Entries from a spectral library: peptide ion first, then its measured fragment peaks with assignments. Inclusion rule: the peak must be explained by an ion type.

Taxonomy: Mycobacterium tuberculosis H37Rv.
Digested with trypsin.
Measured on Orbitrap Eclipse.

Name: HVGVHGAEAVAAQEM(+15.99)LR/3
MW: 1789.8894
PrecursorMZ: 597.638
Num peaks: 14
110.071 26 H immonium
175.119 23 y1+
265.645 11 b5++
294.156 25 b3+
329.675 21 b7++
394.197 48 b8++
429.716 100 b9++
479.249 16 b10++
692.342 18 y5+
699.378 22 y6-CH4SO+
763.379 19 y6+
770.418 32 y7-CH4SO+
834.415 34 y7+
858.425 23 b9+
Conf.: confident

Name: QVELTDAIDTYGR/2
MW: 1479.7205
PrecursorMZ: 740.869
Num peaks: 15
136.076 76 Y immonium
175.119 100 y1+
200.140 54 a2+
210.124 22 b2-H2O+
211.107 22 b2-NH3+
228.134 29 b2+
496.254 69 y4+
611.280 44 y5+
724.372 23 y6+
732.359 21 precursor-NH3++
795.400 87 y7+
910.437 30 y8+
1011.477 98 y9+
1124.555 38 y10+
1253.601 60 y11+
Conf.: confident

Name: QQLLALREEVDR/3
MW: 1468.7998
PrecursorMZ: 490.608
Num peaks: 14
175.119 100 y1+
239.114 22 b2-H2O+
240.098 48 b2-NH3+
257.125 55 b2+
352.200 14 b3-H2O+
353.183 32 b3-NH3+
370.210 38 b3+
389.218 20 y3+
458.748 16 y7++
484.606 59 precursor-H2O+++
484.939 62 precursor-NH3+++
494.266 68 y8++
550.814 52 y9++
607.350 59 y10++
Conf.: confident

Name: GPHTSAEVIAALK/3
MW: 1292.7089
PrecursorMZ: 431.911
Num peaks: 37
110.071 26 H immonium
129.102 20 y1-H2O+
130.086 16 y1-NH3+
147.113 30 y1+
157.133 10 internal IA-CO
185.128 17 internal IA
185.165 10 internal VI-CO
188.093 16 b4-H2O++
213.160 6 internal VI
235.119 7 internal PH
239.114 6 internal HT
242.187 5 y2-H2O+
256.166 36 internal IAA
260.197 41 y2+
274.130 12 b3-H2O+
284.197 7 internal VIA
292.141 11 b3+
331.235 35 y3+
340.654 6 b7++
355.235 8 internal VIAA
372.239 4 y7++
393.189 7 b4+
402.272 100 y4+
462.210 9 b5-H2O+
480.220 7 b5+
515.356 68 y5+
523.265 6 a6+
533.248 21 b6-H2O+
551.258 18 b6+
614.425 21 y6+
652.307 12 a7+
662.290 30 b7-H2O+
680.301 59 b7+
725.459 5 y7-H2O+
751.375 8 a8+
761.358 13 b8-H2O+
779.369 33 b8+
Conf.: confident